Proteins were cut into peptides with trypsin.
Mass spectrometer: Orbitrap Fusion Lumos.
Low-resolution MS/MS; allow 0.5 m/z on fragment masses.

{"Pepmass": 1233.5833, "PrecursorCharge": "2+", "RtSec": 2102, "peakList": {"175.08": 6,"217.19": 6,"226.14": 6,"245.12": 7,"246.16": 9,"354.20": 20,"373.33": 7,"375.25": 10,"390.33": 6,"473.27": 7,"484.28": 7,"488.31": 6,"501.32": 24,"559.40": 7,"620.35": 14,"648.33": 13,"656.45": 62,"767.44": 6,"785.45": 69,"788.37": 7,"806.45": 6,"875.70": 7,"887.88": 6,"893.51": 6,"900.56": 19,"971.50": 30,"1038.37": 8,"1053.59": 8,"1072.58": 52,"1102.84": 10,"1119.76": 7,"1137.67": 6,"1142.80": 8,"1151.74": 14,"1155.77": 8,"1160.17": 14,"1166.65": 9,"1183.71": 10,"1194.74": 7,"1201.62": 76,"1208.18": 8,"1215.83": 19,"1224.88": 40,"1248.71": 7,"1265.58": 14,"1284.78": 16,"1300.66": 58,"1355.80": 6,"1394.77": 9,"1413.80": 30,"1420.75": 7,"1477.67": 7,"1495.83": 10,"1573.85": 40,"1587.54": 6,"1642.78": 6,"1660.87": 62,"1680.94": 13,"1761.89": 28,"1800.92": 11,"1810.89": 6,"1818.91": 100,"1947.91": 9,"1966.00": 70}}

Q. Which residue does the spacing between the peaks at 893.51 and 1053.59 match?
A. Gap of 160.08 observed, consistent with residue mass 160.03 for cysteine (C) with carbamidomethylation.

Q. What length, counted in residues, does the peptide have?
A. It has 22 residues.

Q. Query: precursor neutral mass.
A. The calculation (m/z − 1.00728) × 2 returns 2465.152 Da.

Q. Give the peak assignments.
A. 175.08 y1; 217.19 a2; 245.12 b2; 246.16 y2; 373.33 b3; 375.25 y3; 473.27 a4; 484.28 b4-17; 488.31 y4; 501.32 b4; 559.40 y5; 620.35 a5; 648.33 b5; 656.45 y6; 767.44 y7-18; 785.45 y7; 788.37 b7-18; 806.45 b7; 893.51 b8; 900.56 y8; 971.50 y9; 1053.59 b9; 1072.58 y10; 1102.84 y20-18^2; 1160.17 y21^2; 1166.65 b10; 1183.71 y11-18; 1201.62 y11; 1224.88 parent-18^2; 1248.71 b11-17; 1265.58 b11; 1300.66 y12; 1394.77 b12; 1413.80 y13; 1477.67 b13-18; 1495.83 b13; 1573.85 y14; 1642.78 y15-18; 1660.87 y15; 1761.89 y16; 1800.92 y17-18; 1810.89 b16; 1818.91 y17; 1947.91 y18-18; 1966.00 y18

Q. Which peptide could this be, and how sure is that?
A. FPQQFGTSC(cam)LVETADEPAIEAR
Match confidence: 0.99

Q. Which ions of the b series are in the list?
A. b2, b3, b4, b5, b7, b8, b9, b10, b11, b12, b13 and b16.